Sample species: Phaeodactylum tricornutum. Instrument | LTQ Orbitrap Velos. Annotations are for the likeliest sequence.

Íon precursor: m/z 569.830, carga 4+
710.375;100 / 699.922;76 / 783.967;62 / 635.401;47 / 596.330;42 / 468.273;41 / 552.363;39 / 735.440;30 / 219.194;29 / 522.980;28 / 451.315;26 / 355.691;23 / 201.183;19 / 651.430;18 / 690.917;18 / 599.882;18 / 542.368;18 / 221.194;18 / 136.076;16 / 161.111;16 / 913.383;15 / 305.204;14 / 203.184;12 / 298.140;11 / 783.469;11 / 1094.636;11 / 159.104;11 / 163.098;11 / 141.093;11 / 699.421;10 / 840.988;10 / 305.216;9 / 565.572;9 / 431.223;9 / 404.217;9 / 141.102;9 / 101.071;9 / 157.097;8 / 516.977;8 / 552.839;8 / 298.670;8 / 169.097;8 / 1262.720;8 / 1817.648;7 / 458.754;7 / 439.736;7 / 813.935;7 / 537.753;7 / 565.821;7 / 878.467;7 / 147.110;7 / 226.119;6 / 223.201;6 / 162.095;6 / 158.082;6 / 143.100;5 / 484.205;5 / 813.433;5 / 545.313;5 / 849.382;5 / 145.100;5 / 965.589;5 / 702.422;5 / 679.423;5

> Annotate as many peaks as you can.
101.07 -> Imm-Q, 136.08 -> Imm-Y, 141.10 -> int(PA-CO), 169.10 -> int(PA), 298.14 -> int(PAE), 305.22 -> tag ion, 451.32 -> y1, 468.27 -> b1, 484.21 -> int(PAEAD), 522.98 -> y9 3+, 542.37 -> y4 2+, 552.36 -> y2, 565.57 -> precursor-NH3 4+, 565.82 -> precursor-NH3 4+ isotope, 596.33 -> b2, 599.88 -> y5 2+, 635.40 -> y6 2+, 651.43 -> y3, 690.92 -> y7-H2O 2+, 699.92 -> y7 2+, 710.38 -> b3, 735.44 -> y8 2+, 783.97 -> y9 2+, 813.43 -> b9 2+, 813.94 -> b9 2+ isotope, 840.99 -> y10 2+, 878.47 -> b5

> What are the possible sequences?
1. [iTRAQ8plex]-YQNPAEADK[iTRAQ8plex]VTK[iTRAQ8plex], very high, 99%

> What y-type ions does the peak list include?
y1, y2, y3, y4, y5, y6, y7, y8, y9 and y10.